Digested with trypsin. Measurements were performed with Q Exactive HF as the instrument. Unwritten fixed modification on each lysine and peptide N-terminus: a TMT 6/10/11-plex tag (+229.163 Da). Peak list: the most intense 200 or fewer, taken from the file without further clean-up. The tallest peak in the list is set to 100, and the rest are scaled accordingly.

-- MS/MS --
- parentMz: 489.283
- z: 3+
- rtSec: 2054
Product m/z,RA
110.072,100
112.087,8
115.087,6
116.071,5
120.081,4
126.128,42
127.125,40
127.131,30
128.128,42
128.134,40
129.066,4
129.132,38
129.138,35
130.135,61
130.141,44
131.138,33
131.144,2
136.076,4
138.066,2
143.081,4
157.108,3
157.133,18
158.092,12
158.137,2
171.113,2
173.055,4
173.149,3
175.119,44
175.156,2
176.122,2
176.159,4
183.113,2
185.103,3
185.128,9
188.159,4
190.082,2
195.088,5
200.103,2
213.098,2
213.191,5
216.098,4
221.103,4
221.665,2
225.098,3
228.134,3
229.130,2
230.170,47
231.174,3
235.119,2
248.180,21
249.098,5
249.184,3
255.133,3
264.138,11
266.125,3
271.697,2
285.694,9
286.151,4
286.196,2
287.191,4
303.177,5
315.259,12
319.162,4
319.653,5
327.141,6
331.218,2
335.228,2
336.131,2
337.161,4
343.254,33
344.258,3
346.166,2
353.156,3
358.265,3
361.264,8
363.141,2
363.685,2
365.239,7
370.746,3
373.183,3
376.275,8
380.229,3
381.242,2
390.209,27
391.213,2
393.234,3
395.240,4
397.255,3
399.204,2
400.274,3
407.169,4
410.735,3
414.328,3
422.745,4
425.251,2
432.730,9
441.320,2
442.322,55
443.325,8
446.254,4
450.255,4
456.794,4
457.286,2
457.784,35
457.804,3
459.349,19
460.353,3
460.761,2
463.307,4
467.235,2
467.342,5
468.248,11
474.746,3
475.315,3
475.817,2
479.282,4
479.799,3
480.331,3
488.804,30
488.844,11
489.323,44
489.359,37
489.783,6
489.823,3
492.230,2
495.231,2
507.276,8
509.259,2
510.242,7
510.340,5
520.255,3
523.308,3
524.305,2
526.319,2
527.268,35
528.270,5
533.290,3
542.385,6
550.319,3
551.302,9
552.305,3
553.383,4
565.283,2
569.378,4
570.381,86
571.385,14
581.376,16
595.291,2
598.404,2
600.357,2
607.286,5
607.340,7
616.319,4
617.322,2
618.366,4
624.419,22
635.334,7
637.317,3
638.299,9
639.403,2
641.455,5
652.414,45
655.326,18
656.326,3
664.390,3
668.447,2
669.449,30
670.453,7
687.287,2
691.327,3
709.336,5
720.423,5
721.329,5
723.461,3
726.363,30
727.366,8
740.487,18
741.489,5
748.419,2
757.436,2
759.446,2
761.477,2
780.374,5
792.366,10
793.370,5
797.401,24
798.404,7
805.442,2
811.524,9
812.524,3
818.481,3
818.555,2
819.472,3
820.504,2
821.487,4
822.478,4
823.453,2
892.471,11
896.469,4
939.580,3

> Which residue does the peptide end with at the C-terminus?
Residue: arginine (R).

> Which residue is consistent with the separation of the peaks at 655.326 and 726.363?
The observed gap, 71.037, agrees with the residue mass of alanine (A), 71.037.

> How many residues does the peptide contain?
It has 11 residues.

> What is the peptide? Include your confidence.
{"IVQVAAQHSQR": "99%"}

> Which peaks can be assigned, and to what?
110.072 is immonium H, 112.087 is immonium R-NH3, 115.087 is internal AA-CO, 126.128 is reporter, 127.125 is reporter, 127.131 is reporter, 128.128 is reporter, 128.134 is reporter, 129.132 is reporter, 129.138 is reporter, 130.135 is reporter, 130.141 is reporter, 131.138 is reporter, 131.144 is reporter, 143.081 is internal AA, 157.108 is y1-H2O+, 158.092 is y1-NH3+, 171.113 is internal VA, 175.119 is y1+, 176.122 is y1+ M+1, 200.103 is internal AQ, 216.098 is internal SQ, 225.098 is internal HS, 228.134 is internal VQ, 230.170 is cleaved tag, 231.174 is cleaved tag M+1, 255.133 is y4-H2O++, 264.138 is y4++, 266.125 is internal QH, 286.151 is y2-NH3+, 303.177 is y2+, 315.259 is a1+, 319.162 is y5-H2O++, 319.653 is y5-NH3++, 337.161 is internal AQH, 343.254 is b1+, 344.258 is b1+ M+1, 353.156 is internal QHS, 363.685 is y6++, 373.183 is y3-NH3+, 390.209 is y3+, 391.213 is y3+ M+1, 399.204 is y7++, 414.328 is a2+, 442.322 is b2+, 443.325 is b2+ M+1, 509.259 is y4-H2O+, 510.242 is y4-NH3+, 527.268 is y4+, 528.270 is y4+ M+1, 542.385 is a3+, 570.381 is b3+, 571.385 is b3+ M+1, 637.317 is y5-H2O+, 638.299 is y5-NH3+, 641.455 is a4+, 655.326 is y5+, 656.326 is y5+ M+1, 669.449 is b4+, 670.453 is b4+ M+1, 709.336 is y6-NH3+, 723.461 is b5-NH3+, 726.363 is y6+, 727.366 is y6+ M+1, 740.487 is b5+, 741.489 is b5+ M+1, 780.374 is y7-NH3+, 797.401 is y7+, 798.404 is y7+ M+1, 811.524 is b6+, 812.524 is b6+ M+1, 896.469 is y8+, 939.580 is b7+

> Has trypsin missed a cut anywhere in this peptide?
No site was missed.

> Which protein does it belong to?
Phosphodiesterase (PDE4C, A0A5F5PGQ2), residues 105 to 115.